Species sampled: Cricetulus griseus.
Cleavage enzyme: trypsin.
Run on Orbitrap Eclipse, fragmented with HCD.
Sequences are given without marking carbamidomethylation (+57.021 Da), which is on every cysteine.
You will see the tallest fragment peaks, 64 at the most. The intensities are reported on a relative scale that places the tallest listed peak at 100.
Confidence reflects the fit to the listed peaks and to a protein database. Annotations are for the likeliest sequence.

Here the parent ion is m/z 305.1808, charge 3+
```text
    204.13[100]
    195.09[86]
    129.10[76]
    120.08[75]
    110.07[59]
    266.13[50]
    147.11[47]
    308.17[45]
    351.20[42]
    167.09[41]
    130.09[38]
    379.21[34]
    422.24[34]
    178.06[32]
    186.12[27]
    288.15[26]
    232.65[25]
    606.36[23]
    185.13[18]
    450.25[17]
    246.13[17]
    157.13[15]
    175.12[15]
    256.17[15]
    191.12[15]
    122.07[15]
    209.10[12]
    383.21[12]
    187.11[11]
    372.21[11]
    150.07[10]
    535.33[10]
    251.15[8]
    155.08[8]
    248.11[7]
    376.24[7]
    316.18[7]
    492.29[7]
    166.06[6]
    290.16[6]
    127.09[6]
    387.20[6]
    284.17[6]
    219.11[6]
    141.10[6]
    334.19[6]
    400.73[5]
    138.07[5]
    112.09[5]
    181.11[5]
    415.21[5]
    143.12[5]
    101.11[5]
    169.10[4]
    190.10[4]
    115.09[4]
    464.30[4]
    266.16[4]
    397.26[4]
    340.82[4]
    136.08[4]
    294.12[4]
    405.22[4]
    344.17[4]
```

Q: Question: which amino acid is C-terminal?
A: The residue is lysine (K).

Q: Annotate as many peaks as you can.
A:
147.11,y1
422.24,y3
535.33,y4
400.73,y6^2+
251.15,b2
379.21,b3
492.29,b4
129.10,y1-H2O
130.09,y1-NH3
464.30,a4
101.11,imm. K
110.07,imm. H
120.08,imm. F

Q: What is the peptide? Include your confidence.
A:
1. LHQIFQK - high, 95%

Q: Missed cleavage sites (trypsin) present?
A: Count: 0.

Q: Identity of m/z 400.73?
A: That peak, m/z 400.73, is y6^2+: the last 6 residues (HQIFQK), charge 2+.

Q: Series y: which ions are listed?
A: y1, y3, y4 and y6.

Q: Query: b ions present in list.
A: b2, b3 and b4.